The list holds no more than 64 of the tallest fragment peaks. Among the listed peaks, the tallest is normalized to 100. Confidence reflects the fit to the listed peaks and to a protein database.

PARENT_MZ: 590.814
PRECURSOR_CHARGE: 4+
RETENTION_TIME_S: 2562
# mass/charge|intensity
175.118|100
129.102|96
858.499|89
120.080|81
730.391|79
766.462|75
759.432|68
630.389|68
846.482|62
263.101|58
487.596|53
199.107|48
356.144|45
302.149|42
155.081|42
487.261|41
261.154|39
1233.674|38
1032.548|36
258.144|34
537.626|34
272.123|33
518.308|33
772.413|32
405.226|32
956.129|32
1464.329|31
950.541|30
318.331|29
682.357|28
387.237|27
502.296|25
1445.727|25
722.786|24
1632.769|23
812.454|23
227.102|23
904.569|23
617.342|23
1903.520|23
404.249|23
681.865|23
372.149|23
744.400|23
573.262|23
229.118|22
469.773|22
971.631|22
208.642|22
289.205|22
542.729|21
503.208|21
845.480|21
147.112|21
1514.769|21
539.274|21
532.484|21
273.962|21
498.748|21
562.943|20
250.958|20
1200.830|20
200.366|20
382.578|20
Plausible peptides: {"SKKVEEAEPEEFVVEKVLDR": 0.90}
Calculated mass: 2359.2271 Da
Explained intensity: 38%
Bond coverage: 9 of 19
From protein: Chromobox protein homolog 3 (CBX3, Q13185)
Protein positions: 19-38
Precursor neutral mass: 2359.227 Da
Order not shown by the fragments: S1-A7, E11-V13, V17-D19
Explained peaks:
y_1	175.118
y_4	502.296
y_5	630.389
y_6	759.432
y_7	858.499
y_10	1233.674
y_10 2+	617.342
y_11 2+	681.865
y_12 2+	730.391
y_12 3+	487.261
b_7	772.413
b_7 3+	258.144
b_2-NH3	199.107
internal EPE	356.144
internal PEEF	503.208
imm. F	120.080
y_12 3+ isotope	487.596

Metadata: The specimen is from Homo sapiens. Conditions of this sample: clinical group: histologically normal; time: fetal; material: testis; extract: basic reversed-phase peptide fractionation; method: basic reversed-phase fractionation, LTQ Orbitrap Elite; fraction: 27. Enzyme used for proteolysis: trypsin. The fragmentation method was HCD.